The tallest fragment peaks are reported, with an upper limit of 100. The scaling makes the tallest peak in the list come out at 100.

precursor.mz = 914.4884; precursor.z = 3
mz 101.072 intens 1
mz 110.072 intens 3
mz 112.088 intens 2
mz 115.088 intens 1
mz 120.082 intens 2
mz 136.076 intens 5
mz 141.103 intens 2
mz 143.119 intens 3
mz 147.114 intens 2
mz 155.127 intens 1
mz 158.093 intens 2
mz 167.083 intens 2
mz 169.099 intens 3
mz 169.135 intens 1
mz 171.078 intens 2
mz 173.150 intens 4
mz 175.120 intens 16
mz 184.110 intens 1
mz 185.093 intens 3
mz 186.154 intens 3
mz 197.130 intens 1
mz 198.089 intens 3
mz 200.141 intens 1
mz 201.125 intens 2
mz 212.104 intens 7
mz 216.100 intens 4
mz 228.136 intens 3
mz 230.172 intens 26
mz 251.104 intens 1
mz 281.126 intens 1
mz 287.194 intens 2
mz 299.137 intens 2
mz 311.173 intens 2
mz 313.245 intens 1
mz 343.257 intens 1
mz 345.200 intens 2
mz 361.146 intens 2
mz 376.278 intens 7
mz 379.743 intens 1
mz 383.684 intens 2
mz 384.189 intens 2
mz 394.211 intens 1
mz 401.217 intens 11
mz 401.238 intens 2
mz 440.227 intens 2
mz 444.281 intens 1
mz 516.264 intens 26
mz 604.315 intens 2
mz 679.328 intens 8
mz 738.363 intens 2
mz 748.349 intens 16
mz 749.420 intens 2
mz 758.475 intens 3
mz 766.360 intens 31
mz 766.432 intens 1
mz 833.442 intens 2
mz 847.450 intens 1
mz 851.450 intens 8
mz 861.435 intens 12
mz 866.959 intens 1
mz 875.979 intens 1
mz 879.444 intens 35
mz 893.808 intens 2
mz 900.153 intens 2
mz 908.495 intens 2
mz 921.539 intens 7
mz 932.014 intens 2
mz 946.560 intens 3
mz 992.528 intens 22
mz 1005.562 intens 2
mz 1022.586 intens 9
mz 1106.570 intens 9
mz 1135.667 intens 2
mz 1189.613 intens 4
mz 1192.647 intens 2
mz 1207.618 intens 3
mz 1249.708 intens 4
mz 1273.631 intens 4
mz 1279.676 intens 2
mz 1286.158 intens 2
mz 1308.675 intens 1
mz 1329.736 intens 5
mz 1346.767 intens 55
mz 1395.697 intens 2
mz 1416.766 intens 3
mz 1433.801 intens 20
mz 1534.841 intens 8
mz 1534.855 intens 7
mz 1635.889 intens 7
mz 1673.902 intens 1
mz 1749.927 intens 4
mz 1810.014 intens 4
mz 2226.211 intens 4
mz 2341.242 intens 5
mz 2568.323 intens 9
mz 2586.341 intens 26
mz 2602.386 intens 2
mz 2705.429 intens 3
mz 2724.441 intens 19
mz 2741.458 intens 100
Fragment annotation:
2741.458 → parent
1346.767 → y9
879.444 → b6
766.360 → b5
516.264 → b3
230.172 → tag ion
992.528 → b7
1433.801 → y10
748.349 → b5-H2O
175.120 → y1
861.435 → b6-H2O
401.217 → y3
1022.586 → y6
1106.570 → b8
1534.841 → y11
851.450 → a6
679.328 → b4
1635.889 → y12
212.104 → int(PN)
921.539 → y5
136.076 → Imm-Y
2341.242 → b17
1329.736 → y9-NH3
1749.927 → y13
1189.613 → b9-H2O
216.100 → int(NT)
1249.708 → y8
2226.211 → y17
1207.618 → b9
185.093 → int(SP)
946.560 → int(PNLTYK[TMT6plex])
228.136 → int(LN)
198.089 → int(NT-H2O)
758.475 → y4
1416.766 → y10-NH3
384.189 → y3-NH3
1135.667 → y7
738.363 → a5
287.194 → b1
401.238 → b2
908.495 → parent-H2O+++
167.083 → int(SP-H2O)
158.093 → y1-NH3
1005.562 → y6-NH3
932.014 → y14++
112.088 → Imm-R-NH3
1395.697 → b11
299.137 → int(SPN)
201.125 → int(SI)
379.743 → y4++
866.959 → y13-NH3++
281.126 → int(SPN-H2O)
1308.675 → b10
200.141 → int(LN-CO)
251.104 → int(YS)
184.110 → int(PN-CO)
Best match: [TMT6plex]-GNDYSILNTTSPNLTYK[TMT6plex]PER 0.99
Modifications: a TMT 6/10/11-plex tag on the N-terminus and a TMT 6/10/11-plex tag on K17
Calculated monoisotopic mass: 2740.4438 Da
Precursor error: -0.1 ppm
Matched intensity: 78%
Protein match: Argininosuccinate synthase (argG, Q0JY61)
Position in protein: 367-386
Protein's organism: Cupriavidus necator
Neutral mass: 2740.443 Da
Order not shown by the fragments: P18-E19

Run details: Organism(s): Cupriavidus necator H16. The sample: strain: H16; material: cells. Enzymatic digestion was performed using trypsin. Spectra from Q Exactive. Multiply charged fragments may be listed at their singly charged m/z, since the data were charge-deconvoluted.